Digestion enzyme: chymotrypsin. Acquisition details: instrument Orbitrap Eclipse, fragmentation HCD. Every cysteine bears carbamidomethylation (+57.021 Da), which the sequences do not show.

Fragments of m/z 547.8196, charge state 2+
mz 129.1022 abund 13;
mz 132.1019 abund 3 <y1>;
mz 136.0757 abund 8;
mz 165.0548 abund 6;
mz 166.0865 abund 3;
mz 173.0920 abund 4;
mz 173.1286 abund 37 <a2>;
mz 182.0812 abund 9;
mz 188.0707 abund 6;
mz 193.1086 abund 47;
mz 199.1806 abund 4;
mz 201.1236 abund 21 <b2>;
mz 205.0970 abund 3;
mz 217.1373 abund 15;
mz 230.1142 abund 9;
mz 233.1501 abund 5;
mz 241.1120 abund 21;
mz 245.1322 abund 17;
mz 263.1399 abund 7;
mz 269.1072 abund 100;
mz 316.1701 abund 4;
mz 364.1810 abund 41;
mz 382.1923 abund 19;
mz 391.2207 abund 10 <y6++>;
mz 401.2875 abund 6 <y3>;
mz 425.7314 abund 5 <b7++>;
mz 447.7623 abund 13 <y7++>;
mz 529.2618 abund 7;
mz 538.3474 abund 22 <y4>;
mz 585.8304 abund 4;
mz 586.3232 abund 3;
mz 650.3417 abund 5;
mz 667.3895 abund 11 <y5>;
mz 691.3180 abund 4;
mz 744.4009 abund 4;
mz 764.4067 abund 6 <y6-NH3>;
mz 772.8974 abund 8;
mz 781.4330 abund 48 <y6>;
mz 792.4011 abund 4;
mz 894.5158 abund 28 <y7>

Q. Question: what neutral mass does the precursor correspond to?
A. The expression (m/z − 1.00728) × 2 evaluates to 1093.625 Da.

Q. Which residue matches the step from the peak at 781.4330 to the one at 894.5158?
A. Difference 113.0828, in line with leucine or isoleucine (L/I) (residue mass 113.0841).

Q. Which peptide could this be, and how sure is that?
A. SLINEHRIL
Estimated confidence: confident, 99%

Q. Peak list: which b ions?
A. b2 and b7.

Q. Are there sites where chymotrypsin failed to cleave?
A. 1, after L2.